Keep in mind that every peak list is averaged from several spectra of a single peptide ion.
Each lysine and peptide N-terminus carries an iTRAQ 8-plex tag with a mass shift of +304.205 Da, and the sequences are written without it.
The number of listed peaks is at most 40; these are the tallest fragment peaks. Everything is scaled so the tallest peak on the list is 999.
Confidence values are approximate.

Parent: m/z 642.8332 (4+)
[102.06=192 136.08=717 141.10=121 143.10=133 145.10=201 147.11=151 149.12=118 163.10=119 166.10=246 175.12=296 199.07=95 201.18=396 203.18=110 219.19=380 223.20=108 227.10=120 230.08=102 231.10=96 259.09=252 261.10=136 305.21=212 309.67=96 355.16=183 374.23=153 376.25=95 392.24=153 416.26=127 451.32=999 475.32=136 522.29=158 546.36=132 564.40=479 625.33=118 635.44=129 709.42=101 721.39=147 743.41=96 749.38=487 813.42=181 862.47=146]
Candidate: SEPMLNDTESYFNTAIK
Estimated confidence: 0.90
Competing matches: n/a
PTMs: only the fixed ones
Elemental formula: C99[13C]14H178N26[15N]2O37S
Calculated mass: 2567.3039 Da
Share of listed intensity explained: 43%
Bonds covered: 6 of 16
Protein match: Maltose operon periplasmic protein (malM, P03841)
Order taken from the database: E2-M4, N6-T14
Matched peaks: 451.32 y1, 136.08 Y immonium, 749.38 b4, 564.40 y2, 305.21 intact tag, 102.06 E immonium, 392.24 b1, 721.39 a4, 862.47 b5, 635.44 y3

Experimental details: The specimen is from Escherichia coli. Precursor fragmentation: HCD.